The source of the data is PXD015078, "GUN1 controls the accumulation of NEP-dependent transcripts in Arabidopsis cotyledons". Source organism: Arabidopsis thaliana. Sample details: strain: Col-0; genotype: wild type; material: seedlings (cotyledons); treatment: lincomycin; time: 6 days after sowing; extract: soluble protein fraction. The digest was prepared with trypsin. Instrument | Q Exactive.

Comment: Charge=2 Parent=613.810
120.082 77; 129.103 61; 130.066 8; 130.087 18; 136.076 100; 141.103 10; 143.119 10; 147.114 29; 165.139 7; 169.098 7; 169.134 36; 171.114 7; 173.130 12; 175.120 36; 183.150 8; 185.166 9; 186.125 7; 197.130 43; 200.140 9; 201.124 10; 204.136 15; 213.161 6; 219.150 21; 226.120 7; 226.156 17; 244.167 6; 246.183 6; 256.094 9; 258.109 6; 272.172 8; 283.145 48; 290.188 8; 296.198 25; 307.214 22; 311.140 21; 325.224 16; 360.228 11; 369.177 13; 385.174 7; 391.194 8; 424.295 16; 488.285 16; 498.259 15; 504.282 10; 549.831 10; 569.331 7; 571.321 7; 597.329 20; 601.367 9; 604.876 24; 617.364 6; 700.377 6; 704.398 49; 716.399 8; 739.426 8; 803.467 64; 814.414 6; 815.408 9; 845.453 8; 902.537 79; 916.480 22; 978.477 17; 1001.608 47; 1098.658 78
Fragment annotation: 147.114 = y1+ +K | 204.136 = y2+ +G | 360.228 = y4+ +GV | 488.285 = y6+ +GA | 601.367 = y7+ +I | 716.399 = y8+ +D | 845.453 = y9+ +E | 916.480 = y10+ +A | 311.140 = b2+ +YF | 129.103 = y1-H2O+ | 130.087 = y1-NH3+ | 186.125 = y2-H2O+ | 283.145 = a2+ | 120.082 = imm. F | 136.076 = imm. Y
Possible sequences:
1) YFAEDIGAGVGK	almost certain, 99%
Chemical formula: C56H83N13O18
Theoretical neutral mass: 1225.5979 Da
Matched intensity: 34%
Cleavages seen: 8 of 11
Measured neutral mass: 1225.605 Da